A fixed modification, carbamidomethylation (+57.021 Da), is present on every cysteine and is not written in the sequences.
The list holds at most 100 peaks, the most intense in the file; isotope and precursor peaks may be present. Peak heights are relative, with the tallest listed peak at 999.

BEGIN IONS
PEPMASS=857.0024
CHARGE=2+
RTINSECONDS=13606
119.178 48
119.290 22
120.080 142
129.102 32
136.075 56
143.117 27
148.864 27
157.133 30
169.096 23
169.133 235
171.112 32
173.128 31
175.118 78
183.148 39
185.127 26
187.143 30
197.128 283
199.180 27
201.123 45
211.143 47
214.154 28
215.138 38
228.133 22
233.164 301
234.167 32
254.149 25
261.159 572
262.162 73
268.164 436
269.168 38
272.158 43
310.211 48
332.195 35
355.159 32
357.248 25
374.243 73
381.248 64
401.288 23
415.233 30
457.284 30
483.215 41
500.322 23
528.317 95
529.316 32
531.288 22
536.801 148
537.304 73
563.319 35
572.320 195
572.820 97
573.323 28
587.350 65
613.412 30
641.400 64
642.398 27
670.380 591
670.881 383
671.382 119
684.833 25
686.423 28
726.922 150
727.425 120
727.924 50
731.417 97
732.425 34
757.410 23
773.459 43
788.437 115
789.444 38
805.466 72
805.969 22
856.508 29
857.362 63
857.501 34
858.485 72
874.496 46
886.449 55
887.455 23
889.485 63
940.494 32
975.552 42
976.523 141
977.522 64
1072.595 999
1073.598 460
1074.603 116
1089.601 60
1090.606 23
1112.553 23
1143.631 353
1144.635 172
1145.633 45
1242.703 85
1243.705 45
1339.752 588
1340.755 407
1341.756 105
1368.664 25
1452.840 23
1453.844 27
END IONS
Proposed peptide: FLLPVAPTTSVGELLR - firm, 99%
Formula: C80H133N19O22; Calculated monoisotopic mass: 1711.9873 Da; Backbone bonds with an ion: 11 of 15; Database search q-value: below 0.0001; Measured neutral mass: 1711.990 Da; Order not shown by the fragments: F1-L2, T9-S10, G12-E13
Peak labels: imm F (120.080), internal VA-CO (143.117), internal AP (169.096), internal PV-CO (169.133), internal VA (171.112), y1 (175.118), internal LP-CO (183.148), internal PV (197.128), internal LP (211.143), a2 (233.164), a2 iso1 (234.167), b2 (261.159), b2 iso1 (262.162), internal PVA (268.164), internal PVA iso1 (269.168), internal LPV (310.211), b3 (374.243), internal LPVA (381.248), y3 (401.288), y10^2+ (536.801), y10^2+ iso1 (537.304), y11-H2O^2+ (563.319), y11^2+ (572.320), y11^2+ iso1 (572.820), y11^2+ iso2 (573.323), y5 (587.350), b6 (641.400), y13^2+ (670.380), y13^2+ iso1 (670.881), y13^2+ iso2 (671.382), y6 (686.423), y14^2+ (726.922), y14^2+ iso1 (727.425), y14^2+ iso2 (727.924), y8 (874.496), y9 (975.552), y10 (1072.595), y10 iso1 (1073.598), y10 iso2 (1074.603), y11 (1143.631), y11 iso1 (1144.635), y11 iso2 (1145.633), y12 (1242.703), y12 iso1 (1243.705), y13 (1339.752), y13 iso1 (1340.755), y13 iso2 (1341.756), y14 (1452.840), y14 iso1 (1453.844)
Looks chimeric with: ITGISGLDEPEQQLLSTGPAAAVFR (3+, m/z 857.45): b2 (215.138), b3 (272.158), y7 (731.417), b8 (757.410), y8 (788.437), b9 (886.449), y9 (889.485), y10 (976.523), y11 (1089.601), b13 (1368.664)

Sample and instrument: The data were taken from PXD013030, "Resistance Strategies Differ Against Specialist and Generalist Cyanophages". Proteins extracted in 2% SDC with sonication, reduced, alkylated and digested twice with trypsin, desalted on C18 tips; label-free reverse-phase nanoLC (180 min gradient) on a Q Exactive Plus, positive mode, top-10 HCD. Conditions of this sample: organism: Synechococcus; treatment: cyanophage infection. The protease used was trypsin. Fragmentation | HCD.